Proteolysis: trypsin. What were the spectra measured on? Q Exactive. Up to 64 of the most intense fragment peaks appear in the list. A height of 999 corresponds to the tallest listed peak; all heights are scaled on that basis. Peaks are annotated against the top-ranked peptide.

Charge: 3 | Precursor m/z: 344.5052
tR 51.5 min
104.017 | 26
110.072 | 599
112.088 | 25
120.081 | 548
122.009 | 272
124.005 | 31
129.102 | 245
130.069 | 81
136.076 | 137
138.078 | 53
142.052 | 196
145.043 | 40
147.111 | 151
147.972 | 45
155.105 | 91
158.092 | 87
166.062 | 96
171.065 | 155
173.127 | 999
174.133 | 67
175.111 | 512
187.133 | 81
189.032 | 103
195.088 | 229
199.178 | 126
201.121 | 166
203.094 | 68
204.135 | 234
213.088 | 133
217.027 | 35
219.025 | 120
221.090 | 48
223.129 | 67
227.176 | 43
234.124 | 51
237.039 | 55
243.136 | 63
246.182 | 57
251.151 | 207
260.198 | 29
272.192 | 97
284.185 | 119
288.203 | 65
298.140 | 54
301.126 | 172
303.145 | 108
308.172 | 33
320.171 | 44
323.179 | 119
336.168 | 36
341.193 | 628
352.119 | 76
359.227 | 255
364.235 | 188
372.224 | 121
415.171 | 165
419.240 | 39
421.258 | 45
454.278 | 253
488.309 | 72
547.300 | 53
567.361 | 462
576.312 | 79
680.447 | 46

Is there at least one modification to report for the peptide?
Yes. The peptide carries the following: methylthio (MMTS) blocking on C1.

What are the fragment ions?
y1 = 147.111, y2 = 204.135, y3 = 341.193, y4 = 454.278, y5 = 567.361, y5^2 = 284.185, y6 = 680.447, y1-H2O = 129.102, a1 = 122.009, a2 = 237.039, int. IHG = 308.172, int. LIH = 364.235, int. LIHG = 421.258, immonium H = 110.072

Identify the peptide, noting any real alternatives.
C(mmts)DSILIHGK (confidence 0.98)

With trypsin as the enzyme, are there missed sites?
No site was missed.

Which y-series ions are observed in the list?
y1, y2, y3, y4, y5 and y6.

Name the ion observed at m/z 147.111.
The peak at m/z 147.111 is assigned to y1, which represents the last residue (K), charge 1+.